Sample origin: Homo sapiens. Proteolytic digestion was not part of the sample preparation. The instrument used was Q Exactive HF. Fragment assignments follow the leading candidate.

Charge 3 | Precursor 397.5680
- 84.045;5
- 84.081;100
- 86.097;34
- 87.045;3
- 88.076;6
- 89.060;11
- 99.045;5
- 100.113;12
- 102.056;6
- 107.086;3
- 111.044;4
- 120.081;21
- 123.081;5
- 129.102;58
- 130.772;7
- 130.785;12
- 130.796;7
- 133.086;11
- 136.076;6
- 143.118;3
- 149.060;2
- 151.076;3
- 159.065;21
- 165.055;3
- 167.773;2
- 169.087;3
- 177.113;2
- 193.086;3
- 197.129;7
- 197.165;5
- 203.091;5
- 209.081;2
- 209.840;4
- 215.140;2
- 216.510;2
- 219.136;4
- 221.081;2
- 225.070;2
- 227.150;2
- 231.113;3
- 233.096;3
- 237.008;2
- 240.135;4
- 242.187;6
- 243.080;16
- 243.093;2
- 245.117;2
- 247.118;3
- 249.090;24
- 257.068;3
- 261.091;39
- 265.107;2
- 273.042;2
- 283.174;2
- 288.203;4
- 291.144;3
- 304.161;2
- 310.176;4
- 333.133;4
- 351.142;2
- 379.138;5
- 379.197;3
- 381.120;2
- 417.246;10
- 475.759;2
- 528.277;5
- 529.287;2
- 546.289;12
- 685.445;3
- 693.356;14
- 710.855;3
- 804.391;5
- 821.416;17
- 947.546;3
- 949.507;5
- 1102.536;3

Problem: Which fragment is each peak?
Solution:
y2 +RL 288.203
y3 +E 417.246
y4 +E 546.289
y5 +F 693.356
y6 +Q 821.416
y7 +K 949.507
b2 +KL 242.187
y4-18 528.277
y6-17 804.391
imm(E-18) 84.045
imm(K-17) 84.081
imm(L/I) 86.097
imm(E) 102.056
imm(F) 120.081

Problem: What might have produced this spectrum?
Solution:
- KLKQFEERL [almost certain, 99%]